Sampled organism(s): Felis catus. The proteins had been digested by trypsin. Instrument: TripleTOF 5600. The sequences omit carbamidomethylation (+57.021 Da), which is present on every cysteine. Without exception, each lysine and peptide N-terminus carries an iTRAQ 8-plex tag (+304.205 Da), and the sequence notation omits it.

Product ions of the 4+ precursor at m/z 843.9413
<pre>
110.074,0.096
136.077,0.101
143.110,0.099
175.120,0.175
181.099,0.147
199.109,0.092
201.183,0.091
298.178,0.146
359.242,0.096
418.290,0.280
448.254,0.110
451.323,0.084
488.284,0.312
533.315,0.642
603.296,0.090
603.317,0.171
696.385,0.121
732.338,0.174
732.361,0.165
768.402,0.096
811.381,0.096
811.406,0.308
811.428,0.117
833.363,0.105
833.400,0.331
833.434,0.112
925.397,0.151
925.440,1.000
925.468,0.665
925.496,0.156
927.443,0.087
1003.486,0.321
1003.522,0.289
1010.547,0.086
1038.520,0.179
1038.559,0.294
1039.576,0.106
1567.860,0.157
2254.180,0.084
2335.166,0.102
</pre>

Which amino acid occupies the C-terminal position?
Arginine, written R.

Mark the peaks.
925.468  b5+
533.315  b2+
833.400  y7+
488.284  y4+
811.406  b4+
1038.559  b6+
1003.522  y9+
418.290  b1+
175.120  y1+
603.317  y5+
732.361  y6+
1567.860  y15+
181.099  int(PT-H2O)
298.178  int(PTV)
696.385  b3+
136.077  imm Y
359.242  y3+
110.074  imm H
199.109  int(PT)
1010.547  y19-H2O++
2254.180  b18-NH3+

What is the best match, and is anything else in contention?
LDYDNIPTVVFSHPPIGTVGLTEDEAIR
Match confidence: high